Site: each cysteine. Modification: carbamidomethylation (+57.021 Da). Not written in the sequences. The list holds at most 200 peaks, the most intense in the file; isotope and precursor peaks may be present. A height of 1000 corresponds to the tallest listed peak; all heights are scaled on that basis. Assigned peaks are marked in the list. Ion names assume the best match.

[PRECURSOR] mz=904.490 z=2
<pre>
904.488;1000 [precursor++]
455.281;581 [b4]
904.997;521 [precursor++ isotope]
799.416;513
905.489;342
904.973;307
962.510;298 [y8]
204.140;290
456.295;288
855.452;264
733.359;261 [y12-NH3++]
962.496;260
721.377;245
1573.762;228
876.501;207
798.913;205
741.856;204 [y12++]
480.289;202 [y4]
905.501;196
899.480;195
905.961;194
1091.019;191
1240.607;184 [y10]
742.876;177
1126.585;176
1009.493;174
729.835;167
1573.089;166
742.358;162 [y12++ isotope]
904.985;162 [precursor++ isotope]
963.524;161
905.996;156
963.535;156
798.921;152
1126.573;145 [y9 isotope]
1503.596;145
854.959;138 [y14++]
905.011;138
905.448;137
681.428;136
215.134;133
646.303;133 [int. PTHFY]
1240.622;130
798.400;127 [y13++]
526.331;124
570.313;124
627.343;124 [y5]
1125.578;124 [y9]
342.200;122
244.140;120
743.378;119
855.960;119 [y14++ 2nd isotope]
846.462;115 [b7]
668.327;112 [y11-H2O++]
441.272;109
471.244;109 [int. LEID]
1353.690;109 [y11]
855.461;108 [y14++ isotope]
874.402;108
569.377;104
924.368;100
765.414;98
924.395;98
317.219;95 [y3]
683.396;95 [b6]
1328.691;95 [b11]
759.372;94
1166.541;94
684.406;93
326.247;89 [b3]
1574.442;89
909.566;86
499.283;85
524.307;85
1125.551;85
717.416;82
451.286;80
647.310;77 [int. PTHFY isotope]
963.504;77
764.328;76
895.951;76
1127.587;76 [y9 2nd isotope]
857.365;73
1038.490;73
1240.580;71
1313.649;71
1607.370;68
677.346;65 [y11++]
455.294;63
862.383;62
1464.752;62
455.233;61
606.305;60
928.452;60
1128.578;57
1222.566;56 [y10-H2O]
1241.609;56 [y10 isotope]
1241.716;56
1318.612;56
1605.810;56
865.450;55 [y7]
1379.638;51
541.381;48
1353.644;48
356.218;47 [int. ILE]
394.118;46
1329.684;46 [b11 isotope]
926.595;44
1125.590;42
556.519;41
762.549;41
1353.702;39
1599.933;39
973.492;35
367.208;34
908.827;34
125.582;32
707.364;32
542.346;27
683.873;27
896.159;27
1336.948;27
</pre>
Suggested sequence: VILEIDYPTHFYIGK
Conf.: confident, 99%
Mods: none
Elemental formula: C88H130N18O23
Intensity explained: 37%
Cleavages seen: 11 of 14
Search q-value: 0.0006
Source protein: Lsm C-terminal domain-containing protein (NEF87_002180, A0ABY6HQV7)
Residues: 23-37
Neutral mass: 1806.965 Da
Order taken from the database: T9-H10, I13-K15

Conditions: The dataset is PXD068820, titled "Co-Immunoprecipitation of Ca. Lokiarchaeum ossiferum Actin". The sample analysed here came from Candidatus Lokiarchaeum ossiferum. The sample: material: formaldehyde-crosslinked cell lysate; treatment: IgG beads (control); extract: immunoprecipitation, on-bead digest. Digestion of the proteins employed trypsin. The instrument was timsTOF HT.